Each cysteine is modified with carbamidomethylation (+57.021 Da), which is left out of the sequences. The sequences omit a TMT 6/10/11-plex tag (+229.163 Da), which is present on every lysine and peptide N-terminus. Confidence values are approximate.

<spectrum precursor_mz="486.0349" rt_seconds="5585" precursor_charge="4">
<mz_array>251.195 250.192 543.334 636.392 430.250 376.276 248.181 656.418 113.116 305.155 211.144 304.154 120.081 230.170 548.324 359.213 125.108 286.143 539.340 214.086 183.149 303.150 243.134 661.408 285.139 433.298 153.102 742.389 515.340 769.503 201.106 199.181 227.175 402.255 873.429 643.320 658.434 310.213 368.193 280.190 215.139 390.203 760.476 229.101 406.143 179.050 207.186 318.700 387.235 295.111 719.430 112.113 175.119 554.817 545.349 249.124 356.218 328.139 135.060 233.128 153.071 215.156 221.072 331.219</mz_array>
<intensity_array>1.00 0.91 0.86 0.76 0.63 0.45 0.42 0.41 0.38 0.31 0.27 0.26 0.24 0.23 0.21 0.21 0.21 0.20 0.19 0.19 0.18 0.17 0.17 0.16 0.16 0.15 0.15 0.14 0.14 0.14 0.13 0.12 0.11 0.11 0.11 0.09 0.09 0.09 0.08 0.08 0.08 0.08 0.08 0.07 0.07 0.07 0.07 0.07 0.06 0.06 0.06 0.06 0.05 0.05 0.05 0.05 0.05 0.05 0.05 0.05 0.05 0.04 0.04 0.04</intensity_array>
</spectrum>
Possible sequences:
1. EALILLEFM(ox)PYK, 99%
Backbone bonds with an ion: 8 of 11; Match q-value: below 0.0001; Organism: Synechococcus elongatus; Measured neutral mass: 1940.110 Da; Residues the ladder does not order: L6-M9
Annotation:
m/z 376.276: y1
m/z 539.340: y2
m/z 636.392: y3
m/z 318.700: y3^2
m/z 359.213: b1
m/z 430.250: b2
m/z 543.334: b3
m/z 656.418: b4
m/z 769.503: b5
m/z 719.430: y4-64
m/z 331.219: a1
m/z 402.255: a2
m/z 515.340: a3
m/z 356.218: internal-LLE
m/z 390.203: internal-LEF
m/z 120.081: Imm-F
m/z 230.170: cleaved tag

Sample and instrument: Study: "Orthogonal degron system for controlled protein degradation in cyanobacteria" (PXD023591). The biological material was derived from Synechococcus elongatus PCC 7942 = FACHB-805. Peptides were produced with trypsin as the protease.